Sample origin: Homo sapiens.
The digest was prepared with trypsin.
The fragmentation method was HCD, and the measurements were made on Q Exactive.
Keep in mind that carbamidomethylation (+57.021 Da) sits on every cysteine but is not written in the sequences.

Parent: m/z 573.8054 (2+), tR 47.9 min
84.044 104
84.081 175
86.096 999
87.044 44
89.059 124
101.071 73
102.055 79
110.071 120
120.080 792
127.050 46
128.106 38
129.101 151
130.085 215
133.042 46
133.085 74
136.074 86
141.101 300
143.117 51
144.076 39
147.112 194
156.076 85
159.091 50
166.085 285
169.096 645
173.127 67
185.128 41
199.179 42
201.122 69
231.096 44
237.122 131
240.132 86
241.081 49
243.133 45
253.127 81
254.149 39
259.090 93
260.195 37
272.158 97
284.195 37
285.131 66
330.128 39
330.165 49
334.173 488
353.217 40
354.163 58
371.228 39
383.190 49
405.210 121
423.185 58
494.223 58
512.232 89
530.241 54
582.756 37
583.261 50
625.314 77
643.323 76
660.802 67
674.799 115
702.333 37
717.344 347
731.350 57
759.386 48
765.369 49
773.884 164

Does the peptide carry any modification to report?
No, there is none to report.

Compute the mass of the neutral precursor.
A neutral mass of 1145.596 Da follows from (m/z − 1.00728) × 2.

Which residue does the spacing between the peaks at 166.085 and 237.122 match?
The match is alanine (A): gap 71.037, residue mass 71.037.

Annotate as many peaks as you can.
86.096 immonium L/I | 120.080 immonium F | 169.096 internal-AP | 334.173 y3 | 141.101 internal-AP-CO | 166.085 y1 | 237.122 y2 | 405.210 y4 | 84.044 immonium E-H2O | 272.158 internal-LSA | 259.090 b2 | 512.232 b5-H2O | 240.132 internal-APA | 102.055 a1 | 625.314 b6-H2O | 643.323 b6 | 201.122 internal-LS | 173.127 internal-LS-CO | 354.163 b3-H2O | 530.241 b5 | 330.165 internal-ELS | 241.081 b2-H2O | 243.133 internal-EL | 231.096 a2 | 185.128 internal-AL | 371.228 internal-SALV | 254.149 internal-LSA-H2O | 284.195 internal-ALV

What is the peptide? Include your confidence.
1. EELSALVAPAF, probability 99%

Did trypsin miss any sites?
No missed cleavages.

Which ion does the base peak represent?
m/z 86.096: immonium L/I, the immonium ion of leucine or isoleucine.

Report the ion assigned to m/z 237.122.
The signal at m/z 237.122 corresponds to y2, namely the last 2 residues (AF), charge 1+.

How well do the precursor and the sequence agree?
The m/z calculates to 573.8057, so the error is -0.5 ppm.